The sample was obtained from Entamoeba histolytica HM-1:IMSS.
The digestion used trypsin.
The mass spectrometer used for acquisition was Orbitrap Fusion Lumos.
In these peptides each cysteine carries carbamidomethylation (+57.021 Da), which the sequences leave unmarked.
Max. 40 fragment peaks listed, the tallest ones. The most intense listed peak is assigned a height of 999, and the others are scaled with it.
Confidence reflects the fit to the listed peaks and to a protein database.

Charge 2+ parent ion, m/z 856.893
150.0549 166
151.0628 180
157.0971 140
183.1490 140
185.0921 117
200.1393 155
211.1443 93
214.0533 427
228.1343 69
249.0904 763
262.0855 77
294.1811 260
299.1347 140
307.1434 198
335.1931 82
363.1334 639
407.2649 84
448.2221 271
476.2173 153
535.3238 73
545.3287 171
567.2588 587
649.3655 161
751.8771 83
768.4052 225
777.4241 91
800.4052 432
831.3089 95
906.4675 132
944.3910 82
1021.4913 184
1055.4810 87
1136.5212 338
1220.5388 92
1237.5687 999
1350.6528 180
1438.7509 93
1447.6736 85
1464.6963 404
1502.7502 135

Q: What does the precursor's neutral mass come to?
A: 1711.771 Da, i.e. (m/z − 1.00728) × 2.

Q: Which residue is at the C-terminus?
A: Lysine, written K.

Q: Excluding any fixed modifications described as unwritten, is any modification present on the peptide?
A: Reportable modification: yes; oxidation on M2.

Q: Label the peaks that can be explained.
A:
ion	m/z
y2 +FK	294.18
y3 +I	407.26
y4 +Q	535.32
y5 +N	649.37
y6 +Q	777.42
y7 +E	906.47
y8 +D	1021.49
y9 +D	1136.52
y10 +T	1237.57
y11 +I	1350.65
y12 +N	1464.70
b2 +TM(+15.99)	249.09
b3 +N	363.13
b4 +I	476.22
y10-NH3	1220.54
y12-NH3	1447.67
b2-CH4SO	185.09
b3-CH4SO	299.13
a4	448.22
internal NI-CO	200.14
internal NI	228.13
internal M(+15.99)N	262.09

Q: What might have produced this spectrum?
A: TM(+15.99)NITDDEQNQIFK
Confidence: 99%
Other candidates: nothing close